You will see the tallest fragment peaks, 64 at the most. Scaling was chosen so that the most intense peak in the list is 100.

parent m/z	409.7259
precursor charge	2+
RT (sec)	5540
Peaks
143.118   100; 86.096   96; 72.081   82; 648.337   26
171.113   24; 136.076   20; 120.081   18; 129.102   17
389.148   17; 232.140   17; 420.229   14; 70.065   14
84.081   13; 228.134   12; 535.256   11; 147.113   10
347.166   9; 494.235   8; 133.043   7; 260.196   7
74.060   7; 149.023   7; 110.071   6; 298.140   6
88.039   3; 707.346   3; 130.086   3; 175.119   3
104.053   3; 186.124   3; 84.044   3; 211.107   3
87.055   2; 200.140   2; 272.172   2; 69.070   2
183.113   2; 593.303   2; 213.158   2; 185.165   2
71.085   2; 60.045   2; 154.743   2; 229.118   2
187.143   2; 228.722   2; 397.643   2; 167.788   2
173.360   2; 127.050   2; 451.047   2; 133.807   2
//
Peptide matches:
* AVLDC[+57.0215]LK - very high, 98%
Calculated mass: 817.4368 Da; Error: +0.6 ppm; Observed mass: 817.437 Da; Order taken from the database: A1-V2
Labelled peaks: y1+ (147.113), y2+ (260.196), y3+ (420.229), y4+ (535.256), y5+ (648.337), b2+ (171.113), y1-H2O+ (129.102), y1-NH3+ (130.086), a2+ (143.118), int VL-CO (185.165), int VL (213.158), int LD (229.118), int LDC[+57.0215] (389.148), imm. V (72.081), imm. K-NH3 (84.081), imm. L/I (86.096), imm. D (88.039), imm. C(cam) (133.043)

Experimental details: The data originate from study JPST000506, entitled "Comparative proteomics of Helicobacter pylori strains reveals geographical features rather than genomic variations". Sample details: organism: Helicobacter pylori. The digesting enzyme was trypsin.